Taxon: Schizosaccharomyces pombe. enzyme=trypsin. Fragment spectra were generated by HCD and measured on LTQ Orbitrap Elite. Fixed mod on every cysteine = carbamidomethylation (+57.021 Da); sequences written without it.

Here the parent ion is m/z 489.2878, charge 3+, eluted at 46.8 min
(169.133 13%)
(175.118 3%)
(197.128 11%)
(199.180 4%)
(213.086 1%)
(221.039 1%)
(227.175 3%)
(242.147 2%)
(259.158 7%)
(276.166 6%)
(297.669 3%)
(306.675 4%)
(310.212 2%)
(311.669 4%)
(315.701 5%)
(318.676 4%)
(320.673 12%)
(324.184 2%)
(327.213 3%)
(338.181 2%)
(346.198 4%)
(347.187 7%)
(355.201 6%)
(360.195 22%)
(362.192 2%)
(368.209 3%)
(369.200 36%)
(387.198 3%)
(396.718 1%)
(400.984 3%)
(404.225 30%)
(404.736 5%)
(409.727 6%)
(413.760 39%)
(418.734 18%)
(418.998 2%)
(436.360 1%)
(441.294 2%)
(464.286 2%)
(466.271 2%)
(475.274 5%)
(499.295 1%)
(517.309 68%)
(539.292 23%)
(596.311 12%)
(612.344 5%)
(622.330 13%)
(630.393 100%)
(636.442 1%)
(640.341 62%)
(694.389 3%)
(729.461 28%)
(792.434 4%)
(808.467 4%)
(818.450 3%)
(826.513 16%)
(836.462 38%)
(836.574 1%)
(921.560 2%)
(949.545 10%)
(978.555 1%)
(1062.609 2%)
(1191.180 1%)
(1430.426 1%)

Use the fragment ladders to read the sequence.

The neutral mass is 1464.842 Da for the 3+ precursor at m/z 489.2878.

y series, read from the C-terminus, beginning at water plus a proton (19.018):
y1 175.118: +156.100 = R
y2 276.166: +101.048 = T
y3 404.225: +128.059 = Q
y4 517.309: +113.084 = L/I
y5 630.393: +113.084 = L/I
y6 729.461: +99.068 = V
y7 826.513: +97.052 = P
Subtracting the last y ion from MH+: 639.34 = an unresolved gap

b ladder, starting at 1.007 for a proton, read from the N-terminus:
b? 327.213: +326.206 = an unresolved gap
b? 539.292: +212.079 = possibly D + P
b? 640.341: +101.049 = T
b? 836.462: +196.121 = possibly P + V
b? 949.545: +113.083 = L/I

Result: (326.206 Da)(212.079 Da)TPVLLQTR, incomplete where a mass is shown. L is written for L/I.

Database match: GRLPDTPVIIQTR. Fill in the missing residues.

326.206 = GRL (calculated 326.207)
212.079 = PD (calculated 212.080)
The whole peptide comes to 1464.841 Da, against 1464.842 measured.

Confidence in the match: confident, 99%
Assigned peaks: 169.133 (int. PV-CO), 175.118 (y1), 197.128 (int. PV), 199.180 (int. II-CO), 213.086 (int. PD), 227.175 (int. II), 259.158 (y4²⁺), 276.166 (y2), 310.212 (int. PVI), 311.669 (b6-H2O²⁺), 315.701 (y5²⁺), 320.673 (b6²⁺), 327.213 (b3), 360.195 (b7-H2O²⁺), 369.200 (b7²⁺), 387.198 (y3-NH3), 404.225 (y3), 409.727 (b8-H2O²⁺), 413.760 (y7²⁺), 418.734 (b8²⁺), 464.286 (y8²⁺), 466.271 (b9-H2O²⁺), 475.274 (b9²⁺), 499.295 (y4-H2O), 517.309 (y4), 539.292 (b5), 612.344 (a6), 622.330 (b6-H2O), 630.393 (y5), 640.341 (b6), 729.461 (y6), 808.467 (a8), 818.450 (b8-H2O), 826.513 (y7), 836.462 (b8), 949.545 (b9)